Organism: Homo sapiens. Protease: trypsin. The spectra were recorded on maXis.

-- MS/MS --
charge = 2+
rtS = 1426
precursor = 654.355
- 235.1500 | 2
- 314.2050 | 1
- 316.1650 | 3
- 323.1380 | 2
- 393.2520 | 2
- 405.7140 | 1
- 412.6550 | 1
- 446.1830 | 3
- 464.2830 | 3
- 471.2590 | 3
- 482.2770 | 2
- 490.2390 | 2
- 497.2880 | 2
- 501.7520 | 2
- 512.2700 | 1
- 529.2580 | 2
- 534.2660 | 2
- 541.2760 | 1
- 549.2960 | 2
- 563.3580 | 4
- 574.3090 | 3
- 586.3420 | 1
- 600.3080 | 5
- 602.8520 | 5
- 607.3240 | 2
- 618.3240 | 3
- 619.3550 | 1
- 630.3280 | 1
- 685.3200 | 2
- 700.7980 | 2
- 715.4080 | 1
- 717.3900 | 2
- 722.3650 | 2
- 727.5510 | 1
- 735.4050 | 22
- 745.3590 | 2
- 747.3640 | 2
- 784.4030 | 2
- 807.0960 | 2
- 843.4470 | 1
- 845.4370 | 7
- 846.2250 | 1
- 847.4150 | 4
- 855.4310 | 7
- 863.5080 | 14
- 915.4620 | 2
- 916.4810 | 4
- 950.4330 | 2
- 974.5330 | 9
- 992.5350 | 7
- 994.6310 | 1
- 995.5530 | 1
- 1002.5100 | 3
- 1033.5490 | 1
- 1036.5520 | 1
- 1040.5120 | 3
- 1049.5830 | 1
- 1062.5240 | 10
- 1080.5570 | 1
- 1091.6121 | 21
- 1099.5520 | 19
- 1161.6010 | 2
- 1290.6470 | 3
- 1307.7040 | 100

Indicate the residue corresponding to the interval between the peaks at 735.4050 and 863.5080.
They sit 128.1030 apart, and that matches lysine (K) (residue mass 128.0950).

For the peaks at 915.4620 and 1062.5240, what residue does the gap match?
A residue mass of 147.0684, that of phenylalanine (F), matches the observed gap of 147.0620.

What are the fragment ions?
[(316.1650, "b(3)"), (393.2520, "y(3)"), (464.2830, "y(4)"), (563.3580, "y(5)"), (602.8520, "y(11)^2+"), (630.3280, "b(6)"), (717.3900, "y(7)-H2O"), (735.4050, "y(7)"), (745.3590, "b(7)"), (863.5080, "y(8)"), (915.4620, "b(9)"), (974.5330, "y(9)-H2O"), (992.5350, "y(9)"), (1062.5240, "b(10)"), (1091.6121, "y(10)"), (1161.6010, "b(11)"), (1307.7040, "p")]

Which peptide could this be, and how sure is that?
CLVEKGDVAFVK
P(correct): 0.99

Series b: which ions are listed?
b3, b6, b7, b9, b10 and b11.

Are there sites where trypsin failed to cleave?
1, on the C-terminal side of K5.

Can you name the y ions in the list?
y3, y4, y5, y7, y8, y9, y10 and y11.

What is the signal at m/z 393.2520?
m/z 393.2520 is labelled y(3), which refers to the last 3 residues (FVK), charge 1+.